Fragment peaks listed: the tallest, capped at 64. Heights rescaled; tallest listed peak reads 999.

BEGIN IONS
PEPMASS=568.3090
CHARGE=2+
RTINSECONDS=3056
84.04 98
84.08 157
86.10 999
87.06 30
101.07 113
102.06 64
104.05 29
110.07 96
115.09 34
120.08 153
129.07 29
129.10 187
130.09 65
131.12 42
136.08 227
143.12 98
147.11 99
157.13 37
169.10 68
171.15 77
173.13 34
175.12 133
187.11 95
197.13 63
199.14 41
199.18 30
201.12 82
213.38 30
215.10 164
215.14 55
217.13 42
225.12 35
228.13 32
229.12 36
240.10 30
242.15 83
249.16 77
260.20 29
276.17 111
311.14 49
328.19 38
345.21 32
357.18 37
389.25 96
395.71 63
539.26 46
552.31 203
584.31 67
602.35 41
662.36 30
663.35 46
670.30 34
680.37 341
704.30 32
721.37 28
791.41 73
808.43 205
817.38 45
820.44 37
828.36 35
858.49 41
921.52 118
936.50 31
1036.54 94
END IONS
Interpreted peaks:
immonium Q-NH3 84.04
immonium L/I 86.10
immonium Q 101.07
immonium Y 136.08
y1 175.12
a2 187.11
int. IT-H2O 197.13
int. DL-CO 201.12
b2 215.10
int. IT 215.14
int. DL 229.12
int. LQ 242.15
y2 276.17
b3 328.19
int. DLQ 357.18
y3 389.25
y6-H2O^2+ 395.71
y4 552.31
y5-H2O 662.36
y5-NH3 663.35
y5 680.37
y6-NH3 791.41
y6 808.43
y7 921.52
y8 1036.54
Interpretation: VDLQQYITR [almost certain, 99%]
Modifications: none | Explained intensity: 63% | Bonds covered: 8 of 8 | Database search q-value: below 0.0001

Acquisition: The sample originates from Maribacter sp. MAR_2009_72. Sample conditions: strain: MAR_2009_72 (DSM 29384); material: cells; medium: HaHa_100V with 0.3 g/L casamino acids; treatment: galactose; dose: 2 g/L; time: harvest at OD600 0.25. Protease used: trypsin. Mass spectrometer: Q Exactive HF. Fragmentation method: HCD.